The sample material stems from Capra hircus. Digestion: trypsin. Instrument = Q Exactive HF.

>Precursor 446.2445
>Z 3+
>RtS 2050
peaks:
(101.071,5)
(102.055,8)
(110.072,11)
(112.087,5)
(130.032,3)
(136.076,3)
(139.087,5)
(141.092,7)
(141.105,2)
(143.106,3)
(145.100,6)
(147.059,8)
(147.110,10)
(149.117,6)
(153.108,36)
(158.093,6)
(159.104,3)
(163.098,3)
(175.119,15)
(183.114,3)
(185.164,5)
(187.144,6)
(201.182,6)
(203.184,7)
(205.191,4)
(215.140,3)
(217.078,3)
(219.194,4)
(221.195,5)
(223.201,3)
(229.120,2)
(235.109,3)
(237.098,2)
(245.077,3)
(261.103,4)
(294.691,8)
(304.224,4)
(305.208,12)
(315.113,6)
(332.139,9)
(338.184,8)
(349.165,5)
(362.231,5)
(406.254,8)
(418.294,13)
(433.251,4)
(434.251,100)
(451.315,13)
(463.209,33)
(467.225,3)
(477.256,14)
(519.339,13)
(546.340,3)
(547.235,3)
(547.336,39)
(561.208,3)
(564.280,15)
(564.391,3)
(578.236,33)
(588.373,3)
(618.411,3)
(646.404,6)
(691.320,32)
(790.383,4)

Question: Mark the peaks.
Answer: 102.055: Imm-E, 112.087: Imm-R-NH3, 158.093: y1-NH3, 175.119: y1, 229.120: internal LD, 332.139: y2-NH3, 349.165: y2, 406.254: a1, 434.251: b1, 463.209: y3, 519.339: a2, 547.336: b2, 561.208: y4-NH3, 578.236: y4, 618.411: a3, 646.404: b3, 691.320: y5, 790.383: y6

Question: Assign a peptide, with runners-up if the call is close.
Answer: (itraq8)-ELVLDNC(pam)R (prob. 90%)

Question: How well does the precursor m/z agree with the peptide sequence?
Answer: The m/z should be 446.2447 in theory, so the error is -0.5 ppm.

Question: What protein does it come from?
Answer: Acidic leucine-rich nuclear phosphoprotein 32 family member (A0A8C2RQ51), residues 27 to 34 (shared; other genes: 9).

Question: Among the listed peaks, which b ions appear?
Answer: b1, b2 and b3.

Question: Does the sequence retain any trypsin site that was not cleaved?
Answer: Missed cleavages: none.